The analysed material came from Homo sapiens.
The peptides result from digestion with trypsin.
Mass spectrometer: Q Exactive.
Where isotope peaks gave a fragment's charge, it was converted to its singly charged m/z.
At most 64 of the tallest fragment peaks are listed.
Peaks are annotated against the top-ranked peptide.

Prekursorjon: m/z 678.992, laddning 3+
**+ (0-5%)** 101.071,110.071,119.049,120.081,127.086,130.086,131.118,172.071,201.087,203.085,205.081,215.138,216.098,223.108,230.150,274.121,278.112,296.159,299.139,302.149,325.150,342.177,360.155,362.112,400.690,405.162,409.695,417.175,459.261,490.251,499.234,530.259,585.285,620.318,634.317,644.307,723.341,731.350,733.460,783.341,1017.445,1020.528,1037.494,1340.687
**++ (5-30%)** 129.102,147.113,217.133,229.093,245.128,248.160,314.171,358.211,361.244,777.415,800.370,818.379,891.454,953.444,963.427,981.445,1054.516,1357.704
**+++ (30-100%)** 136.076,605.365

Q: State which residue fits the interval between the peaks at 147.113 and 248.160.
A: Difference 101.047, in line with threonine (T) (residue mass 101.048).

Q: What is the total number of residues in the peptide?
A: The peptide is 17 residues long.

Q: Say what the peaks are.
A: y1 147.11, y2 248.16, y3 361.24, y5 605.37, y7 777.42, y8 891.45, y9 1054.52, b5^2 302.15, b6 731.35, b7 818.38, b7^2 409.70, b8 981.45, y1-H2O 129.10, y1-NH3 130.09, y2-H2O 230.15, y9-NH3 1037.49, b4-NH3 499.23, b5-H2O 585.29, b7-H2O 800.37, b7-H2O^2 400.69, b8-H2O 963.43, a8 953.44, int NG 172.07, int IT 215.14, int SQ 216.10, int PF-CO 217.13, int PF 245.13, int LC(+57.02) 274.12, int YN 278.11, int PFI 358.21, int DPF 360.16, int C(+57.02)NS 362.11, int NSQS 417.18, int PFIT 459.26, imm(Q) 101.07, imm(F) 120.08, imm(Y) 136.08

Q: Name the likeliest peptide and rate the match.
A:
  KLC(+57.02)NSQSYYNGDPFITK: very high

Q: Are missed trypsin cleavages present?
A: 1 in total, after K1.

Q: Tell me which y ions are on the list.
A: y1, y2, y3, y5, y7, y8 and y9.

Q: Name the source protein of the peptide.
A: Granzyme K (GZMK, P49863), residues 179 to 195.

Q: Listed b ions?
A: b5, b6, b7 and b8.